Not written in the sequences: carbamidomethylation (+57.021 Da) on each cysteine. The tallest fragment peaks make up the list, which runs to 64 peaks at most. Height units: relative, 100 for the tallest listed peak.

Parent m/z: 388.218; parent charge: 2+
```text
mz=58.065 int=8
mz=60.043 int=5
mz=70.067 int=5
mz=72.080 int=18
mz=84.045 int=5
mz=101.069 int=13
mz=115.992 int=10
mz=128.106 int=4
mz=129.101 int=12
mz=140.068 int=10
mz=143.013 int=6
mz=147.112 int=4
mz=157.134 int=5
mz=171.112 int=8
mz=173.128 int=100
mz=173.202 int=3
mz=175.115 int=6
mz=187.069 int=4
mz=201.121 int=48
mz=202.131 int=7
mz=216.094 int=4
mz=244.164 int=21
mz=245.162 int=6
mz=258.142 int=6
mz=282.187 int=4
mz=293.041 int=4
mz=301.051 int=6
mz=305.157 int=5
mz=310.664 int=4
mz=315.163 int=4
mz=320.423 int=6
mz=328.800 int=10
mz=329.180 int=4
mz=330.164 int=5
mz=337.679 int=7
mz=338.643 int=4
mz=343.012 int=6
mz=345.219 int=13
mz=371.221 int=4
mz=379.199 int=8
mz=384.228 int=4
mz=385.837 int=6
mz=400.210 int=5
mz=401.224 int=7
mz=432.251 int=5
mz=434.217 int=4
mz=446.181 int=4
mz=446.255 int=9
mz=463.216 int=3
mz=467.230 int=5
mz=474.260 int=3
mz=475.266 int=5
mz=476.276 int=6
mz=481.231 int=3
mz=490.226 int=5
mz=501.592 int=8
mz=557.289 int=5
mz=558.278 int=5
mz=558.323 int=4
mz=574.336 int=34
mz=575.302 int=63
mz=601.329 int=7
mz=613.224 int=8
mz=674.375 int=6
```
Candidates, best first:
- TVETTPK (strong)
Mods: none
Chemical formula: C33H58N8O13
Monoisotopic mass: 774.4123 Da
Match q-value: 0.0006
From protein: Pyruvate dehydrogenase E1 component subunit alpha-1 (L484_000057, W9SMJ1)
Position in protein: 65-71
Residues the ladder does not order: none
What each peak is:
```text
mz=58.065 int=8 "n/a"
mz=60.043 int=5 "n/a"
mz=70.067 int=5 "imm. P"
mz=72.080 int=18 "imm. V"
mz=84.045 int=5 "imm. E-H2O"
mz=101.069 int=13 "n/a"
mz=115.992 int=10 "n/a"
mz=128.106 int=4 "n/a"
mz=129.101 int=12 "y1-H2O"
mz=140.068 int=10 "n/a"
mz=143.013 int=6 "n/a"
mz=147.112 int=4 "y1"
mz=157.134 int=5 "n/a"
mz=171.112 int=8 "n/a"
mz=173.128 int=100 "a2"
mz=173.202 int=3 "n/a"
mz=175.115 int=6 "n/a"
mz=187.069 int=4 "n/a"
mz=201.121 int=48 "b2"
mz=202.131 int=7 "n/a"
mz=216.094 int=4 "n/a"
mz=244.164 int=21 "y2"
mz=245.162 int=6 "n/a"
mz=258.142 int=6 "n/a"
mz=282.187 int=4 "n/a"
mz=293.041 int=4 "n/a"
mz=301.051 int=6 "n/a"
mz=305.157 int=5 "n/a"
mz=310.664 int=4 "n/a"
mz=315.163 int=4 "n/a"
mz=320.423 int=6 "n/a"
mz=328.800 int=10 "n/a"
mz=329.180 int=4 "y6-NH3^2+"
mz=330.164 int=5 "b3"
mz=337.679 int=7 "n/a"
mz=338.643 int=4 "n/a"
mz=343.012 int=6 "n/a"
mz=345.219 int=13 "y3"
mz=371.221 int=4 "n/a"
mz=379.199 int=8 "n/a"
mz=384.228 int=4 "n/a"
mz=385.837 int=6 "n/a"
mz=400.210 int=5 "n/a"
mz=401.224 int=7 "n/a"
mz=432.251 int=5 "n/a"
mz=434.217 int=4 "n/a"
mz=446.181 int=4 "n/a"
mz=446.255 int=9 "y4"
mz=463.216 int=3 "n/a"
mz=467.230 int=5 "n/a"
mz=474.260 int=3 "n/a"
mz=475.266 int=5 "n/a"
mz=476.276 int=6 "n/a"
mz=481.231 int=3 "n/a"
mz=490.226 int=5 "n/a"
mz=501.592 int=8 "n/a"
mz=557.289 int=5 "y5-H2O"
mz=558.278 int=5 "y5-NH3"
mz=558.323 int=4 "n/a"
mz=574.336 int=34 "n/a"
mz=575.302 int=63 "y5"
mz=601.329 int=7 "n/a"
mz=613.224 int=8 "n/a"
mz=674.375 int=6 "y6"
```

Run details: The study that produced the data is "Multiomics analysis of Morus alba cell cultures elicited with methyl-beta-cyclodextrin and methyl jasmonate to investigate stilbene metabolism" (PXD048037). organism=Morus alba. Sample conditions: material: suspension culture cells; extract: total protein, phenol extraction, tryptic digest. Digest: trypsin. Run on 6550 iFunnel Q-TOF LC/MS, fragmented with CID.